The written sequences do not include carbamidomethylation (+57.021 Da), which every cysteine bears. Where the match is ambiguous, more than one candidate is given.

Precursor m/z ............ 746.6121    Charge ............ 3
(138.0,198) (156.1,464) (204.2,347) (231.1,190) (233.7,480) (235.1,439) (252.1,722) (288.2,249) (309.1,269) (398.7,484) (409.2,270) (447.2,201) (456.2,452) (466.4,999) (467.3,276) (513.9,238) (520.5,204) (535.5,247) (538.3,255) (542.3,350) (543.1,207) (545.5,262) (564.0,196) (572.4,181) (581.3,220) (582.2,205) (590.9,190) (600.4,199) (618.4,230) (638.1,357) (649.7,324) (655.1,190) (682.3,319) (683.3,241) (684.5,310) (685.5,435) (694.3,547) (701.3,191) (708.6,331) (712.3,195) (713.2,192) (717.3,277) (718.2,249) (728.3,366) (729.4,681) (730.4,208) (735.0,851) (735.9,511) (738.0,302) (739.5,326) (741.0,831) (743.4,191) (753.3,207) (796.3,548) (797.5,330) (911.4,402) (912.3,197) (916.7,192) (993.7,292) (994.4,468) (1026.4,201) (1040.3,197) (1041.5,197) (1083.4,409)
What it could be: {"NHGVDDDGDDDGDDGGTDGPRH": "confident, 99%"}
Modified residues: none
Molecular formula: C84H120N30O43
Calculated monoisotopic mass: 2236.8126 Da
Cleavages seen: 15 of 21
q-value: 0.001
Protein match: SPARC-like protein 1 (SPARCL1, Q14515)
Neutral mass: 2236.814 Da
Specificity: one end was not made by the enzyme
Fragment ions: 466.4 y4, 252.1 b2, 796.3 y8, 398.7 y8 2+, 233.7 y4 2+, 156.1 y1, 456.2 y9 2+, 235.1 b2-NH3, 1083.4 y11, 911.4 y9, 542.3 y11 2+, 708.6 y21 3+, 797.5 y8 isotope, 739.5 y7, 682.3 y6, 467.3 y4 isotope, 409.2 y3, 309.1 b3, 513.9 y10 2+, 581.3 y5, 753.3 b7, 1026.4 y10, 138.0 y1-H2O, 1040.3 b10, 912.3 y9 isotope, 743.4 y15 2+, 590.9 y12-H2O 2+

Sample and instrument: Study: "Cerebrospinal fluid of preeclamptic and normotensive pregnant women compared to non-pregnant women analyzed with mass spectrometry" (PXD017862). Sample source (organism): Homo sapiens. Protease for the digest: trypsin. Measured on Orbitrap Fusion Lumos (HCD). Low-resolution MS/MS; allow 0.5 m/z on fragment masses.